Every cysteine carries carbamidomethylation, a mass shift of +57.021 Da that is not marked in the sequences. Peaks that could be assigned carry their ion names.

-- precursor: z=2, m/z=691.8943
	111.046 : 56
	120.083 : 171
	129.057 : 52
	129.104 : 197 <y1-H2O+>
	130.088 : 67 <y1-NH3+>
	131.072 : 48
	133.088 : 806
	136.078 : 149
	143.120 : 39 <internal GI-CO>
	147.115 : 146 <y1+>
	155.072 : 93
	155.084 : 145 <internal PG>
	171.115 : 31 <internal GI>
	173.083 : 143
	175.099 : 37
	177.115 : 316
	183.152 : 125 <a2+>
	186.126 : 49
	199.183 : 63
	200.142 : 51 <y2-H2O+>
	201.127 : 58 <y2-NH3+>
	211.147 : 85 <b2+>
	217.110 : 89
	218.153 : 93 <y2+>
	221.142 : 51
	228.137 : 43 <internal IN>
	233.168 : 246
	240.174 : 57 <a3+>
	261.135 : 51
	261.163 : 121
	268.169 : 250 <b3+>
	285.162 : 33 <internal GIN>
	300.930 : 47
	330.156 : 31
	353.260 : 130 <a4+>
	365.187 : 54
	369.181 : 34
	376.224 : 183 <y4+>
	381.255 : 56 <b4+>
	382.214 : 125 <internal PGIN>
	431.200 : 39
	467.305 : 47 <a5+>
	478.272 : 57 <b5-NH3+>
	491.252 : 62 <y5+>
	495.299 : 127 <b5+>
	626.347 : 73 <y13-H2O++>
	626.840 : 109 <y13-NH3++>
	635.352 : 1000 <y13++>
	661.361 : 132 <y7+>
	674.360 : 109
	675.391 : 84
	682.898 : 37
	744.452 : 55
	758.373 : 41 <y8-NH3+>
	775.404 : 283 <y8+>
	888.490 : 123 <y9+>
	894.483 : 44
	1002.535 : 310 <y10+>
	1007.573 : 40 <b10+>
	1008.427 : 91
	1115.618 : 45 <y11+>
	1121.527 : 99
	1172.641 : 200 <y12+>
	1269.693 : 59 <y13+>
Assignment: IPGININGLN(deam)GTAK, very high
Precursor error: +12.7 ppm
Matched intensity: 59%

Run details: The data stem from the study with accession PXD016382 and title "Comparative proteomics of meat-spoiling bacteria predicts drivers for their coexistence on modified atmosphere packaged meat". Experimental condition: material: bacterial cells; medium: meat simulation medium; time: exponential growth phase. The sample was digested using trypsin. Run on Q Exactive HF-X, fragmented with HCD.